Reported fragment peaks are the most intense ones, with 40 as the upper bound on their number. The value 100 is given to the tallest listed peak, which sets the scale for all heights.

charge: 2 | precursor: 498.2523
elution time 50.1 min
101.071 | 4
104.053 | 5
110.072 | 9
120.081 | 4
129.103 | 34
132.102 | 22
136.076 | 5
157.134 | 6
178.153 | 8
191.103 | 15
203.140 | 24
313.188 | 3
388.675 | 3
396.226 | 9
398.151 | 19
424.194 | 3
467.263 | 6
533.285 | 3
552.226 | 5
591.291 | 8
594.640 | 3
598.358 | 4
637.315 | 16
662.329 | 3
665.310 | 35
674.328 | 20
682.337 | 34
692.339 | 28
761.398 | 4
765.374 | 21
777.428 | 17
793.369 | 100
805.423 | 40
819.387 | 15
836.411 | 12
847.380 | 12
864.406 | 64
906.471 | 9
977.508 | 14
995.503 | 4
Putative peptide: MEHPGLQAI (prob. 99%)
Formula: C43H70N12O13S | Monoisotopic mass: 994.4906 Da | Precursor mass error: -0.6 ppm | Intensity explained: 59% | Bond coverage: 5 of 8 | Species: Homo sapiens | Residues the ladder does not order: M1-H3, P4-G5
Interpreted peaks: y1 132.102; y2 203.140; y6 598.358; b3 398.151; b5 552.226; b6 665.310; b7 793.369; b8 864.406; y3-H2O 313.188; b7-NH3++ 388.675; b8-NH3 847.380; b8-NH3++ 424.194; a6 637.315; a7 765.374; a8 836.411; parent 995.503; internal-PGLQ 396.226; internal-PGLQA 467.263; immonium Q 101.071; immonium M 104.053; immonium H 110.072

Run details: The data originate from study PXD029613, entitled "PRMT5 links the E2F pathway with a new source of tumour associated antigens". Taxonomy: Homo sapiens. The sample: strain: HCT116; material: colon cancer cells. The peptides under study were measured in the absence of a protease digestion step. Measurements were performed with Orbitrap Fusion Lumos as the instrument.